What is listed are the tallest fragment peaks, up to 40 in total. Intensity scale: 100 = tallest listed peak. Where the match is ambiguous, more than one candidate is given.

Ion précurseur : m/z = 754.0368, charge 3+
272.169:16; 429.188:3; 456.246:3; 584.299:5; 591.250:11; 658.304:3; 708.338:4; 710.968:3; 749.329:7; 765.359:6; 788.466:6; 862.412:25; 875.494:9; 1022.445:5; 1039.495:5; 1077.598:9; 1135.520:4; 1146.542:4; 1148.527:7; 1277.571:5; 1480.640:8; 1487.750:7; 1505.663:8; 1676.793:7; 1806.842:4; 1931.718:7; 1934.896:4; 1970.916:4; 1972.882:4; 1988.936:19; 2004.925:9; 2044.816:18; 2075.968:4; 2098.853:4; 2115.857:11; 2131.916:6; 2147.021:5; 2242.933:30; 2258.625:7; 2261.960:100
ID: LAAAEQYHQILC[Carbamidomethyl]PGPSHDPR
Match probability: 99%
PTMs: carbamidomethylation on C12
Precursor mass error: +1.4 ppm
Intensity explained: 32%
From protein: Protein-lysine N-trimethyltransferase SMYD5 (Smyd5, Q3TYX3)
Protein's organism: Mus musculus
Measured neutral mass: 2259.089 Da
Interpreted peaks:
m/z 272.169: y2
m/z 429.188: int(QYH)
m/z 456.246: b5
m/z 584.299: b6
m/z 591.250: int(PGPSHD)
m/z 708.338: y6
m/z 765.359: y7
m/z 862.412: y8
m/z 1022.445: y9
m/z 1135.520: y10
m/z 1676.793: y14
m/z 1970.916: b18-H2O
m/z 1988.936: b18
m/z 2004.925: y17
m/z 2075.968: y18
m/z 2147.021: y19

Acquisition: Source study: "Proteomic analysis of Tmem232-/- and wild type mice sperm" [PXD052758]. Sampled organism(s): Mus musculus. Proteins were proteolysed with trypsin. Run on timsTOF Pro. The software merged each recognised isotope cluster into one peak at charge 1.